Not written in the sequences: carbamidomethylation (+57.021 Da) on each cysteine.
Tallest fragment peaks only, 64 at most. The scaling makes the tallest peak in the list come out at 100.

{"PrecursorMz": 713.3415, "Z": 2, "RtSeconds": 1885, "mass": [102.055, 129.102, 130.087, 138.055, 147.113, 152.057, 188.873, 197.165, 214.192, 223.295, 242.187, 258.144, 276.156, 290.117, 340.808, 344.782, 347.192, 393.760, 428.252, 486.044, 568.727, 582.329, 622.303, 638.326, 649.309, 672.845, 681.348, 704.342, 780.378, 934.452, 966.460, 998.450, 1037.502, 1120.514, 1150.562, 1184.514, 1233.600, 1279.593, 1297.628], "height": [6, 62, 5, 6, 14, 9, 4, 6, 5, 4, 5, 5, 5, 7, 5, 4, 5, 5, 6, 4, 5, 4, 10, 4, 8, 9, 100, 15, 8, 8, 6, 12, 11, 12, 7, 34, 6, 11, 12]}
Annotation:
| m/z | ion |
|---|---|
| 147.113 | y1 |
| 276.156 | y2 |
| 347.192 | y3 |
| 622.303 | y6 |
| 780.378 | y8 |
| 998.450 | y10 |
| 1184.514 | y12 |
| 649.309 | y13^2 |
| 242.187 | b2 |
| 428.252 | b4 |
| 1150.562 | b12 |
| 1279.593 | b13 |
| 129.102 | y1-18 |
| 130.087 | y1-17 |
| 258.144 | y2-18 |
| 934.452 | y10-64 |
| 1120.514 | y12-64 |
| 1233.600 | y13-64 |
| 582.329 | b6-64 |
| 214.192 | a2 |
| 681.348 | precursor-64^2 |
| 704.342 | precursor-18^2 |
| 102.055 | imm(E) |
Peptide: KIGEAM[+15.9949]SASSTAEK
Posterior probability: 90%
Also possible: none close
Elemental formula: C57H100N16O24S
Precursor error: -9.3 ppm
Explained intensity: 78%
Bond coverage: 8 of 13
Order not fixed by the main ion series: G3-E4, A5-M6, S7-A8, S9-T11

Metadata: Digestion was done with trypsin. Fragment spectra were generated by HCD and measured on Orbitrap Exploris 480.